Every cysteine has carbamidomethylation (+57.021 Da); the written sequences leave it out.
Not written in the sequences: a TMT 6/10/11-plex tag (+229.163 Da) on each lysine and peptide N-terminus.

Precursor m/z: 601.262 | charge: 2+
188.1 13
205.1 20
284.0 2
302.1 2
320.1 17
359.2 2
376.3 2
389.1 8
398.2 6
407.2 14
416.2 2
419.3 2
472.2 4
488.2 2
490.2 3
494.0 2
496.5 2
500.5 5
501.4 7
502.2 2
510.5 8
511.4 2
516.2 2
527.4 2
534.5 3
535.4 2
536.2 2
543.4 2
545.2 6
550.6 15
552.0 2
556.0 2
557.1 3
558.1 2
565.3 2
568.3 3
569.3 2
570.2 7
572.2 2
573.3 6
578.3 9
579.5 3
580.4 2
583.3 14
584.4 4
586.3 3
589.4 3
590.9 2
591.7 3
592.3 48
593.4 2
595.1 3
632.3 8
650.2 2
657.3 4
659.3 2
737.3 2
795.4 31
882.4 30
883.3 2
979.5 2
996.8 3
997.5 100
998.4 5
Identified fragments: 188.1 is y(1)-NH3, 205.1 is y(1), 320.1 is y(2), 389.1 is y(3)-H2O, 398.2 is b(2)-H2O, 407.2 is y(3), 416.2 is b(2), 527.4 is b(3)-H2O, 545.2 is b(3), 570.2 is y(4), 592.3 is parent-H2O^2, 632.3 is b(4), 657.3 is y(5), 795.4 is b(5), 882.4 is b(6), 883.3 is b(6) iso1, 979.5 is b(7)-H2O, 997.5 is b(7), 998.4 is b(7) iso1
Likeliest peptide: GEESYSDW
Chance of being right: 99%
Calculated monoisotopic mass: 1200.5138 Da; Matched intensity: 68%; Cleavages seen: 6 of 7; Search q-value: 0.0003; Protein match: Similar to phospholipase A2, group XIIB, isoform CRA_c (Pla2g12b, A6K3U7); Location: 27-34; Organism: Rattus norvegicus; Observed mass: 1200.509 Da; Cleavage: one end was not made by the enzyme; Order not shown by the fragments: G1-E2

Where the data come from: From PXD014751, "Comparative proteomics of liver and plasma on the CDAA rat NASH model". The sample material stems from Rattus norvegicus. Experimental condition: strain: Han Wistar (RjHan:WI); time: 12 weeks on diet; diet: CDAA and CSAA animals mixed in one TMT plex. For digestion, trypsin was used. Fragment spectra were generated by CID and measured on Orbitrap Fusion Lumos. MS2 resolution: low (0.5 m/z tolerance).